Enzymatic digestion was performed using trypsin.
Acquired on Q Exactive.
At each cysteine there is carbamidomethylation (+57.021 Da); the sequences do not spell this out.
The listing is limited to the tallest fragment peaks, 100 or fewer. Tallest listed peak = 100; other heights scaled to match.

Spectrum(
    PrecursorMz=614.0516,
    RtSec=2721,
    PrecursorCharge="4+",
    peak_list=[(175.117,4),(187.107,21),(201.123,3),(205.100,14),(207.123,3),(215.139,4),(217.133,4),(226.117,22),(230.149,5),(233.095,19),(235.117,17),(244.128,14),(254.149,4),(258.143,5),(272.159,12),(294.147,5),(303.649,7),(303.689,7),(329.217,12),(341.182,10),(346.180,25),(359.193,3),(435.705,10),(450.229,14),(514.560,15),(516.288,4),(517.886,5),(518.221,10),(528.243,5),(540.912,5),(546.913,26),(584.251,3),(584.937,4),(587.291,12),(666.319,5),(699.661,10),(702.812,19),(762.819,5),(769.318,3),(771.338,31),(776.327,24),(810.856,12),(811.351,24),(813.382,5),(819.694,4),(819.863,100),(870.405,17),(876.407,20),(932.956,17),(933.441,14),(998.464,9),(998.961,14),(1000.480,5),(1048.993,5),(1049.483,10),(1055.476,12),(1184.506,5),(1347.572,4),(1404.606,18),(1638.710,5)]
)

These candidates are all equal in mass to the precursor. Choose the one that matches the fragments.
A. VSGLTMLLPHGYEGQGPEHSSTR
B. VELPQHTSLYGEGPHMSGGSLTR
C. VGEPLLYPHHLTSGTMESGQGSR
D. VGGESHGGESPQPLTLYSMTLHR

A, sequence VSGLTMLLPHGYEGQGPEHSSTR. Ion types: b and y; matched: 24 for A, 1 for B, 1 for C and 1 for D.

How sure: 99%
Fragment annotation: 175.117: y1 | 187.107: b2 | 205.100: int TM-CO | 207.123: int PH-CO | 215.139: int LT | 226.117: b3-H2O | 233.095: int TM | 235.117: int PH | 244.128: b3 | 254.149: int GLT-H2O | 258.143: int SGL | 272.159: int GLT | 294.147: y5++ | 346.180: int LTM | 359.193: int SGLT | 435.705: y8++ | 450.229: y4 | 514.560: y14+++ | 516.288: b10-H2O++ | 528.243: y10++ | 546.913: y15+++ | 584.251: y11-NH3++ | 587.291: y5 | 699.661: y19+++ | 702.812: y13++ | 762.819: y14-NH3++ | 771.338: y14++ | 810.856: y15-H2O++ | 811.351: y15-NH3++ | 813.382: y7 | 819.863: y15++ | 870.405: y8 | 876.407: y16++ | 932.956: y17++ | 998.464: y9 | 1048.993: y19++ | 1055.476: y10 | 1347.572: y12 | 1404.606: y13 | 1638.710: y15